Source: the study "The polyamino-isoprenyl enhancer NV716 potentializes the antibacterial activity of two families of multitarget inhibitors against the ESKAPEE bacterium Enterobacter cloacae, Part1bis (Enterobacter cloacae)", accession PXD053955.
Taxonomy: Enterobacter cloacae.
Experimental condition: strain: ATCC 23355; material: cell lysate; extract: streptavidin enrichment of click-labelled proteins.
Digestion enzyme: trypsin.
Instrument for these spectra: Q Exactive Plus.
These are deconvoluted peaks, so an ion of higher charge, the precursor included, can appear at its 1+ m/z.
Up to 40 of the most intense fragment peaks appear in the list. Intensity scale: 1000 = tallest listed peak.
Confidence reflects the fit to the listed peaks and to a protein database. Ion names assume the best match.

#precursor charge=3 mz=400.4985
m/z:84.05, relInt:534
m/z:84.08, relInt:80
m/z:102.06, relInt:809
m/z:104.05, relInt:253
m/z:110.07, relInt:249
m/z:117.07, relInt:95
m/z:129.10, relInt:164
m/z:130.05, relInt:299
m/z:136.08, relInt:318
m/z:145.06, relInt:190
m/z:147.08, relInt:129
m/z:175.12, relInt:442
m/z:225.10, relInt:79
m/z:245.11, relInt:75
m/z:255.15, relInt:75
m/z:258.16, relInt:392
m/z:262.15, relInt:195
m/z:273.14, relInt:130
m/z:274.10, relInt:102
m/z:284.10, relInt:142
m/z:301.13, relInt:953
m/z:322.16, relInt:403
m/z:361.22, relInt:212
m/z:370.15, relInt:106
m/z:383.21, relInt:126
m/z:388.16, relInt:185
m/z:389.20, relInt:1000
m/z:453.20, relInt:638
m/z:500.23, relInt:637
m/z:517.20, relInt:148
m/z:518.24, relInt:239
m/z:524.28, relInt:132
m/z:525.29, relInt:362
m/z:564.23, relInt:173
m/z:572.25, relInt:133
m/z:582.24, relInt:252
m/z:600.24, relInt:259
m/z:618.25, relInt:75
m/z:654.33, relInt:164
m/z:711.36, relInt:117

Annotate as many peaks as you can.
{"84.05": "imm(E-H2O)", "102.06": "imm(E)", "104.05": "imm(M)", "110.07": "imm(H)", "136.08": "imm(Y)", "175.12": "y1", "225.10": "int HS", "258.16": "y2-CH4SO", "273.14": "a2", "301.13": "b2", "322.16": "y2", "370.15": "b3-H2O", "388.16": "b3", "389.20": "y3-CH4SO", "453.20": "y3", "517.20": "b4", "518.24": "y4-CH4SO", "564.23": "y4-H2O", "582.24": "y4", "600.24": "b5-H2O", "618.25": "b5"}

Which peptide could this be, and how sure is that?
YHSETEMM(ox)R (0.90); YHSETEM(ox)MR (0.10)
Positional isomers that this scan does not fully resolve.

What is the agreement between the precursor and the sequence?
Expected m/z 400.4988; deviation -0.9 ppm.

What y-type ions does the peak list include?
y1, y2, y3 and y4.